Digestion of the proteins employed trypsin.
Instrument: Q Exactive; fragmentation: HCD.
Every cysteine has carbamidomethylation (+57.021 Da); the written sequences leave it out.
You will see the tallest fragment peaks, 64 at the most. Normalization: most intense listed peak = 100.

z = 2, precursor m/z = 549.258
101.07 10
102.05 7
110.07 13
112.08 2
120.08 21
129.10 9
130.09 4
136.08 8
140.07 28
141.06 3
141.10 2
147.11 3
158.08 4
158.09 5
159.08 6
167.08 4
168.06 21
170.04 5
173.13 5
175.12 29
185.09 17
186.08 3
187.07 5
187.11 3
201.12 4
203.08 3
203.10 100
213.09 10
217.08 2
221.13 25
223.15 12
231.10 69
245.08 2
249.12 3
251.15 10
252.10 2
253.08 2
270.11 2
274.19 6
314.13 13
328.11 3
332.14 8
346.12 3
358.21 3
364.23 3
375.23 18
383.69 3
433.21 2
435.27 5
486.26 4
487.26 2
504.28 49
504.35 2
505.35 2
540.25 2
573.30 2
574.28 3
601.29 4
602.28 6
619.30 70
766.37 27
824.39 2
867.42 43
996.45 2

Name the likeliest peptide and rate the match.
TETFN(deam)ETVR (very high)

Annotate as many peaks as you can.
immonium E 102.05
immonium F 120.08
y1-NH3 158.09
internal TV-CO 173.13
y1 175.12
internal TV 201.12
a2 203.10
b2-H2O 213.09
internal N(deam)E-CO 217.08
internal TF-CO 221.13
b2 231.10
internal N(deam)E 245.08
internal TF 249.12
y2 274.19
b3-H2O 314.13
internal N(deam)ET-H2O 328.11
b3 332.14
internal N(deam)ET 346.12
y3-NH3 358.21
y3 375.23
y6++ 383.69
y4-H2O 486.26
y4 504.28
p-H2O++ 540.25
y5-H2O 601.29
y5-NH3 602.28
y5 619.30
y6 766.37
y7 867.42

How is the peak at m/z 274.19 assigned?
The identity of the m/z 274.19 peak is y2: the last 2 residues (VR), charge 1+.

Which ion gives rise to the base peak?
m/z 203.10 is identified as a2, representing the first 2 residues (TE), charge 1+, minus CO.

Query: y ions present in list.
y1, y2, y3, y4, y5, y6 and y7.